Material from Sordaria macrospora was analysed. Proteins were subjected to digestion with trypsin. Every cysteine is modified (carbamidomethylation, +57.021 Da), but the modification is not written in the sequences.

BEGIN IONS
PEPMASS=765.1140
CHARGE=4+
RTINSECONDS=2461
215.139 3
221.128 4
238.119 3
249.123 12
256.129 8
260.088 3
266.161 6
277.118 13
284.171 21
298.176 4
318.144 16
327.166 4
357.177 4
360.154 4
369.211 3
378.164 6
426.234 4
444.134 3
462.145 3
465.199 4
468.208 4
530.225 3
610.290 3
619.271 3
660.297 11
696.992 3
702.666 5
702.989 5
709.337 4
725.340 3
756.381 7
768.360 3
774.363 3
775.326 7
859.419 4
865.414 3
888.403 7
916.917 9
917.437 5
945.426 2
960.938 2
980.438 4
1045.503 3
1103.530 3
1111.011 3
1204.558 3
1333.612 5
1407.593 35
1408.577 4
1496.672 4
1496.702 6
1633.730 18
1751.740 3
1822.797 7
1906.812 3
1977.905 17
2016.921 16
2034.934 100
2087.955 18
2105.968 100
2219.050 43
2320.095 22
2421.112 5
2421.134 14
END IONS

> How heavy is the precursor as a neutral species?
3056.427 Da, where the mass equals 4 times (m/z − 1.00728).

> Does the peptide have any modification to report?
The answer is no.

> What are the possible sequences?
STFETATTLAGGSSLHYETSKLDSSSDHK, probability 0.99

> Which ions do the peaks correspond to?
- 215.139: internal TL
- 221.128: internal TF-CO
- 249.123: internal TF
- 266.161: y2-H2O
- 277.118: internal FE
- 284.171: y2
- 318.144: b3-H2O
- 360.154: internal TFE-H2O
- 378.164: internal TFE
- 465.199: b4
- 619.271: b6-H2O
- 660.297: y6
- 702.666: y20+++
- 775.326: y7
- 865.414: y15-NH3++
- 888.403: y8
- 917.437: y16++
- 960.938: y17++
- 980.438: y18-H2O++
- 1103.530: y10
- 1204.558: y11
- 1333.612: y12
- 1496.672: y13
- 1633.730: y14
- 1977.905: y18
- 2016.921: y19-H2O
- 2034.934: y19
- 2087.955: y20-H2O
- 2105.968: y20
- 2219.050: y21
- 2320.095: y22
- 2421.134: y23

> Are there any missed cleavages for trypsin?
The peptide has 1, after K21.